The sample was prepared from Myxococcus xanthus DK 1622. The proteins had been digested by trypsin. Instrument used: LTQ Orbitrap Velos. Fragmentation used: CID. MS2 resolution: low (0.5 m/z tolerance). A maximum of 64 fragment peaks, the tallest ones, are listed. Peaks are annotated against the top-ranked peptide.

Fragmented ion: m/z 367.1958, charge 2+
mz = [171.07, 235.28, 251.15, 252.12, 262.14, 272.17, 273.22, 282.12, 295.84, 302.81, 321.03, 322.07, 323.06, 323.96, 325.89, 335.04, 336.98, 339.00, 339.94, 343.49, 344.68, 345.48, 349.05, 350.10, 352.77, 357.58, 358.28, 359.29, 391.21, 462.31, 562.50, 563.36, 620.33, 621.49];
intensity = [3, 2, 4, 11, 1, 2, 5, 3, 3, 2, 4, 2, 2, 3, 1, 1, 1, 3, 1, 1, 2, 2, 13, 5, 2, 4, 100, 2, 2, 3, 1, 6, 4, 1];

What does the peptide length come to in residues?
Peptide length = 7 residues.

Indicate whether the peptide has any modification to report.
No, there is none to report.

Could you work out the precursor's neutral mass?
Applying (m/z − 1.00728) × 2 yields 732.377 Da.

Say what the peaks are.
y3 at 391.21 | y4 at 462.31 | y5 at 563.36 | y5^2+ at 282.12 | y6 at 620.33 | b2 at 171.07 | p-18^2+ at 358.28 | y6 isotope at 621.49

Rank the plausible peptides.
LGTAESR
Match probability: 98%
Also possible: none close

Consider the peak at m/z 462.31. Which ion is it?
Ion: y4. m/z: 462.31. Corresponds to the last 4 residues (AESR), charge 1+.

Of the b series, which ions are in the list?
b2.